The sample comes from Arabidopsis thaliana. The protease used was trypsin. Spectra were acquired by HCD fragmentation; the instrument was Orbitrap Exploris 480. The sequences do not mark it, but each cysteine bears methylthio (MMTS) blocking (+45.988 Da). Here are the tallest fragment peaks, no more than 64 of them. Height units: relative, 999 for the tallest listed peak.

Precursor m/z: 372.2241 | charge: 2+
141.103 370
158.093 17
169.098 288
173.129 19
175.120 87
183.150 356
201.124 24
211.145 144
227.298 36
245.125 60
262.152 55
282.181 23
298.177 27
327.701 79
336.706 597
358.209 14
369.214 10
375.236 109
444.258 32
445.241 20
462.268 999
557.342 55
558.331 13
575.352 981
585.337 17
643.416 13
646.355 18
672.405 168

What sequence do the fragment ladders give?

Since the precursor at m/z 372.2241 has charge 2+, its neutral mass is 742.434 Da.

y series, reading in from the C-terminus, initial value water plus a proton (19.018):
y1 175.120: +156.102 = R
y2 262.152: +87.032 = S
y3 375.236: +113.084 = L/I
y4 462.268: +87.032 = S
y5 575.352: +113.084 = L/I
y6 672.405: +97.053 = P
From the final y ion to the whole peptide (MH+): 71.04 = A

b ions, from the N-terminus, starting at a proton (1.007):
b2 169.098: +168.091 = possibly A + P (order not shown)
b3 282.181: +113.083 = L/I
b4 369.214: +87.033 = S
MH+ - H2O - last b ion: 356.22 = a gap, not read here

The peptide matched here is APLSLSR; its mass is calculated as 742.434 Da. The ladders do not distinguish L from I.

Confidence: 99%
Fragment matches:
ion	m/z
a2	141.103
y1-17	158.093
b2	169.098
LS-28 internal	173.129
y1	175.120
PL-28 internal	183.150
LS internal	201.124
PL internal	211.145
y2-17	245.125
y2	262.152
b3	282.181
PLS internal	298.177
y6-18^2	327.701
y6^2	336.706
y3-17	358.209
b4	369.214
y3	375.236
y4-18	444.258
y4-17	445.241
y4	462.268
y5-18	557.342
y5-17	558.331
y5	575.352
y6	672.405